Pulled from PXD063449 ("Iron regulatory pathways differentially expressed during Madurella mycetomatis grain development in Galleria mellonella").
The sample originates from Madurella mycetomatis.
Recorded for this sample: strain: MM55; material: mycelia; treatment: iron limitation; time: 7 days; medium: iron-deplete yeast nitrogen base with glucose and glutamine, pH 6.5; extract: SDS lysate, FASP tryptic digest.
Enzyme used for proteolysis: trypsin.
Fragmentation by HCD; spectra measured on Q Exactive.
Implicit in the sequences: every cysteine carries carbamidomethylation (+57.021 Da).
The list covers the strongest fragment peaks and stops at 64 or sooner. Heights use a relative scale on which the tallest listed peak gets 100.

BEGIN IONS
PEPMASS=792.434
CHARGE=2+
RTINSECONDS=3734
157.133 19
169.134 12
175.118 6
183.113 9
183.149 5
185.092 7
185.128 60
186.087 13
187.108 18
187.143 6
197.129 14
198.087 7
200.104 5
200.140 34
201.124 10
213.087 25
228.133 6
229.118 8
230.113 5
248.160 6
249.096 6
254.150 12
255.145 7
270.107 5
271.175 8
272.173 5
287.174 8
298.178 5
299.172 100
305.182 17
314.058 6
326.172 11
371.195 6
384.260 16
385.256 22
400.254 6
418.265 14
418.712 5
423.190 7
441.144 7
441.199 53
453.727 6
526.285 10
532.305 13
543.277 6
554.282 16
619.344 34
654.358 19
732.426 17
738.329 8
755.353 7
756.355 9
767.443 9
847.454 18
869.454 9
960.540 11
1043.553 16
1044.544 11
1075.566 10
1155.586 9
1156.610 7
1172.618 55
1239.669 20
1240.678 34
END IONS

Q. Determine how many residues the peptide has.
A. The peptide is 15 residues long.

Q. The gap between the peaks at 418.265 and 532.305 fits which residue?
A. The gap comes to 114.040. The residue that fits is asparagine (N), residue mass 114.043.

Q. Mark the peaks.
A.
b3+ 299.172
b2+ 185.128
y11+ 1172.618
int(PDID) 441.199
int(NI-CO) 200.140
y6+ 619.344
int(PD) 213.087
a2+ 157.133
y8+ 847.454
y7+ 732.426
y3+ 305.182
int(PDIDI) 554.282
y4+ 418.265
int(AN) 186.087
y5+ 532.305
y9+ 960.540
int(IPD) 326.172
y10+ 1075.566
int(IS) 201.124
y11-NH3+ 1155.586
int(IS-H2O) 183.113
int(DI) 229.118
y3-H2O+ 287.174
a3+ 271.175
int(PD-CO) 185.092
y2+ 248.160
y4-H2O+ 400.254
int(NI) 228.133

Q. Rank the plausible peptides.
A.
1. IANIPDIDISNIGTK | confident

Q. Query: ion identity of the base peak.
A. Assignment for m/z 299.172: b3+, i.e. the first 3 residues (IAN), charge 1+.